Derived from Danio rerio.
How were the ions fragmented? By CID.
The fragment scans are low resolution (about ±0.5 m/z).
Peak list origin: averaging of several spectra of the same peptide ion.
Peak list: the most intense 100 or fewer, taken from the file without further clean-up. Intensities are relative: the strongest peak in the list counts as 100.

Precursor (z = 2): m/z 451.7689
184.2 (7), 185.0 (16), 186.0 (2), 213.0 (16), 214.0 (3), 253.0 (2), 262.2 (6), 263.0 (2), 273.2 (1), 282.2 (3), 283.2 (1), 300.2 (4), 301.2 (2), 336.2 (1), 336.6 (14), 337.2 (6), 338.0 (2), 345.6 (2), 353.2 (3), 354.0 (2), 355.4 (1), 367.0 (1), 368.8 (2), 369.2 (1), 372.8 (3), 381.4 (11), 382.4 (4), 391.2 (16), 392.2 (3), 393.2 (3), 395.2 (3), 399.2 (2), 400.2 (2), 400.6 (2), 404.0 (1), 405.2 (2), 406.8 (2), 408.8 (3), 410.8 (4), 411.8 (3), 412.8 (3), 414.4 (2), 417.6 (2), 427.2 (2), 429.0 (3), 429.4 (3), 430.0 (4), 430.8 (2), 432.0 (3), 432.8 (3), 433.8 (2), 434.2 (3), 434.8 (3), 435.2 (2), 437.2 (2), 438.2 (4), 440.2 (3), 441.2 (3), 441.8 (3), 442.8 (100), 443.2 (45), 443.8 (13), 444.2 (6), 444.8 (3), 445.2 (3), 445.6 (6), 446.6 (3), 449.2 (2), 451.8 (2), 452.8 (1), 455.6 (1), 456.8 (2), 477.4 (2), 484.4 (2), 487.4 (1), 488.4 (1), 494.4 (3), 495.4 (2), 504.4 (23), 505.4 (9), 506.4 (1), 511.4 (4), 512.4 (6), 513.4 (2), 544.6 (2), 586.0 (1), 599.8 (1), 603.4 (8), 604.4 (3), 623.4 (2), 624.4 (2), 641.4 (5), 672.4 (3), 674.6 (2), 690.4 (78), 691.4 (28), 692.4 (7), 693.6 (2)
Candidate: VLSVLESR [near certain]
Modified residues: none | Calculated monoisotopic mass: 901.5233 Da | Stretches of unproven order: V1-L2, S7-R8
Labelled peaks:
- precursor-H2O 2+, 442.8
- y6, 690.4
- y6 M+1, 691.4
- y4, 504.4
- y3, 391.2
- b2, 213.0
- b4-H2O, 381.4
- y4 M+1, 505.4
- y5, 603.4
- b5, 512.4
- y2, 262.2
- b6, 641.4
- b4-H2O M+1, 382.4
- b3, 300.2
- y6-H2O, 672.4
- y3 M+1, 392.2
- b5-H2O, 494.4
- y5 M+1, 604.4
- b3-H2O, 282.2
- b6-H2O, 623.4
- b5 M+1, 513.4
- b4, 399.2